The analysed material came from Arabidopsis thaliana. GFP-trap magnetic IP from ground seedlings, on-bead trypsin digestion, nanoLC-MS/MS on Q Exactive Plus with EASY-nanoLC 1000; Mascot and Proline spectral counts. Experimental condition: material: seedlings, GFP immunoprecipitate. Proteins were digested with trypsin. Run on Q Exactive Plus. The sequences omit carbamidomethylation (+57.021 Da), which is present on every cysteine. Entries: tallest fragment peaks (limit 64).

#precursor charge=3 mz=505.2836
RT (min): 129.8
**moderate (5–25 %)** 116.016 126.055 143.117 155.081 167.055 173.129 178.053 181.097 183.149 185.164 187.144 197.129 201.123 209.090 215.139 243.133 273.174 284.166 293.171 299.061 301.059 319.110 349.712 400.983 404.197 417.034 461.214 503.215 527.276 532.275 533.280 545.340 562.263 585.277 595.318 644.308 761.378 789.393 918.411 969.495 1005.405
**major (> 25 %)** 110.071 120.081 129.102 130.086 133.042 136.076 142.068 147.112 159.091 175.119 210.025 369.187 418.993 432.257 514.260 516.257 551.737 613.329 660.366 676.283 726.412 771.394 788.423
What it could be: {"ELRDVLQDLERK": "high, 99%"}
Error: +2.0 ppm | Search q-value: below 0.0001 | Precursor neutral mass: 1512.829 Da
Peak labels: 147.112 = y1 | 432.257 = y3 | 545.340 = y4 | 273.174 = y4++ | 660.366 = y5 | 788.423 = y6 | 243.133 = b2 | 514.260 = b4 | 613.329 = b5 | 726.412 = b6 | 969.495 = b8 | 129.102 = y1-H2O | 130.086 = y1-NH3 | 771.394 = y6-NH3 | 595.318 = b5-H2O | 533.280 = b9-NH3++ | 215.139 = a2